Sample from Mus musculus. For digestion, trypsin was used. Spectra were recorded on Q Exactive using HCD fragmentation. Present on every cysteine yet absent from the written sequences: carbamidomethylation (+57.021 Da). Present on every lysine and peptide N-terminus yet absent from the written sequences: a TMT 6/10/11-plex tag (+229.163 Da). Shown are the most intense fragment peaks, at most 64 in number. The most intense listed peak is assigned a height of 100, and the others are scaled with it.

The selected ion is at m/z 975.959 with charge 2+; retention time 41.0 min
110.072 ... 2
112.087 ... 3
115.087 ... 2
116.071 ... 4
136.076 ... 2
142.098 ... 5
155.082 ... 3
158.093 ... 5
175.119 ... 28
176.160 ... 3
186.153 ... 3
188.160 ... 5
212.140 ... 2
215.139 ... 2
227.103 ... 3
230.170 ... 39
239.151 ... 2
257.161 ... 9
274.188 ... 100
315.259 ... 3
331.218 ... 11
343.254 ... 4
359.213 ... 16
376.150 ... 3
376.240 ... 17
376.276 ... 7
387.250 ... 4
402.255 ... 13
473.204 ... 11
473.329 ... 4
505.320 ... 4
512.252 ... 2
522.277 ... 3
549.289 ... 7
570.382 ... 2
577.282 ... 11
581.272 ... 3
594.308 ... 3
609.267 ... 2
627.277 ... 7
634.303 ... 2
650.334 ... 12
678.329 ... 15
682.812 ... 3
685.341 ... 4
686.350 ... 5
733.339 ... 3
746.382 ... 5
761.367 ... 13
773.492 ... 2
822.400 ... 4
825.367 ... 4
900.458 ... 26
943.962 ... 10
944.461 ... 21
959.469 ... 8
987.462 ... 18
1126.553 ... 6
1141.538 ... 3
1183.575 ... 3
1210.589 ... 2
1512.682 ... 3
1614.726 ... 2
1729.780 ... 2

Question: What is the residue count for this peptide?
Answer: Number of residues: 14.

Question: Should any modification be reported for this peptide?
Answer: Yes, it has dioxidation on W2 and oxidation on M4.

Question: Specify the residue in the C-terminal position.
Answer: R, that is, arginine.

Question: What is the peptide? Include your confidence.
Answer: EW[Dioxidation]TM[Oxidation]PEPGPPYDVR
Probability correct: 0.90
Runners-up: none

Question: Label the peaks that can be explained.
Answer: y2+ at 274.19 | whole tag at 230.17 | y1+ at 175.12 | y8+ at 900.46 | prec-CH4SO++ isotope at 944.46 | b6-CH4SO+ at 987.46 | b1+ at 359.21 | b3+ at 678.33 | b4-CH4SO+ at 761.37 | a3+ at 650.33 | b2+ at 577.28 | a1+ at 331.22 | internal-PPYD at 473.20 | prec-CH4SO++ at 943.96 | y2-NH3+ at 257.16 | a2+ at 549.29 | internal-PGPPYD at 627.28 | y10+ at 1126.55 | y1-NH3+ at 158.09 | y6+ at 746.38 | b4+ at 825.37 | internal-PG at 155.08 | internal-PYD at 376.15 | b8-CH4SO+ at 1141.54 | R-NH3 immonium at 112.09 | internal-PE at 227.10 | internal-PGPPY at 512.25 | Y immonium at 136.08

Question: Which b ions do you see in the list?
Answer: b1, b2, b3 and b4.

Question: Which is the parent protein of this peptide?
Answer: Myomesin-3 (Myom3, A2ABU4), residues 798 to 811.

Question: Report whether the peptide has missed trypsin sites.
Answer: No, none.

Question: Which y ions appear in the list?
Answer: y1, y2, y6, y8 and y10.